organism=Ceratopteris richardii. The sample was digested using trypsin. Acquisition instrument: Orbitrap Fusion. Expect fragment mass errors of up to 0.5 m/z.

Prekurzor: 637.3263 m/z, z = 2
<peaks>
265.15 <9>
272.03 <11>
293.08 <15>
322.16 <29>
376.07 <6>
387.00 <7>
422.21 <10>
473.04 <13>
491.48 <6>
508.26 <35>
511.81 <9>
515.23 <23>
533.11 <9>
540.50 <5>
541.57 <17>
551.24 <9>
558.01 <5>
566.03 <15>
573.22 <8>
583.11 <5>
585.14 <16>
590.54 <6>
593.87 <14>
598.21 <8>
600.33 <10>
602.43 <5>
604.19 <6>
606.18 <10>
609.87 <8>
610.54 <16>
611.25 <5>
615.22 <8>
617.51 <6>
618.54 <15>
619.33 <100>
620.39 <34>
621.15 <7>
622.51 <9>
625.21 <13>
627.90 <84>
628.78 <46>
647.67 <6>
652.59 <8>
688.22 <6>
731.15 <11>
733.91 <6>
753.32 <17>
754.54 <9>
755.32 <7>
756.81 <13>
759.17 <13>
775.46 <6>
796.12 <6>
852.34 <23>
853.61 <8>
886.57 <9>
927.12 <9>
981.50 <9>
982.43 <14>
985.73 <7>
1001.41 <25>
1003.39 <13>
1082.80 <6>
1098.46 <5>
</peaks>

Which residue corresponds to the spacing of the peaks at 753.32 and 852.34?
Delta = 99.02; match: valine (V) (residue mass 99.07).

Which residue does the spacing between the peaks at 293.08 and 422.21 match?
The spacing of 129.13 matches glutamate (E), whose residue mass is 129.04.

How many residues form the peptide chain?
Number of residues: 11.

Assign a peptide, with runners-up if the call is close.
YEEVTHPGTLK (0.95)

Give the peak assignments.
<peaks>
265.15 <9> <a2>
272.03 <11> <n/a>
293.08 <15> <b2>
322.16 <29> <n/a>
376.07 <6> <n/a>
387.00 <7> <n/a>
422.21 <10> <b3>
473.04 <13> <n/a>
491.48 <6> <y9^2>
508.26 <35> <n/a>
511.81 <9> <n/a>
515.23 <23> <y5>
533.11 <9> <n/a>
540.50 <5> <n/a>
541.57 <17> <n/a>
551.24 <9> <n/a>
558.01 <5> <n/a>
566.03 <15> <n/a>
573.22 <8> <n/a>
583.11 <5> <n/a>
585.14 <16> <n/a>
590.54 <6> <n/a>
593.87 <14> <n/a>
598.21 <8> <n/a>
600.33 <10> <n/a>
602.43 <5> <n/a>
604.19 <6> <b5-H2O>
606.18 <10> <n/a>
609.87 <8> <n/a>
610.54 <16> <n/a>
611.25 <5> <n/a>
615.22 <8> <n/a>
617.51 <6> <n/a>
618.54 <15> <n/a>
619.33 <100> <n/a>
620.39 <34> <n/a>
621.15 <7> <n/a>
622.51 <9> <n/a>
625.21 <13> <n/a>
627.90 <84> <parent-H2O^2>
628.78 <46> <n/a>
647.67 <6> <n/a>
652.59 <8> <n/a>
688.22 <6> <n/a>
731.15 <11> <n/a>
733.91 <6> <n/a>
753.32 <17> <y7>
754.54 <9> <n/a>
755.32 <7> <n/a>
756.81 <13> <n/a>
759.17 <13> <b6>
775.46 <6> <n/a>
796.12 <6> <n/a>
852.34 <23> <y8>
853.61 <8> <n/a>
886.57 <9> <n/a>
927.12 <9> <n/a>
981.50 <9> <y9>
982.43 <14> <n/a>
985.73 <7> <n/a>
1001.41 <25> <n/a>
1003.39 <13> <n/a>
1082.80 <6> <n/a>
1098.46 <5> <n/a>
</peaks>

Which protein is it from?
Uncharacterized protein (KP509_02G055300, A0A8T2V9N9), residues 11 to 21.

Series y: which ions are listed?
y5, y7, y8 and y9.

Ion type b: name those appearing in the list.
b2, b3 and b6.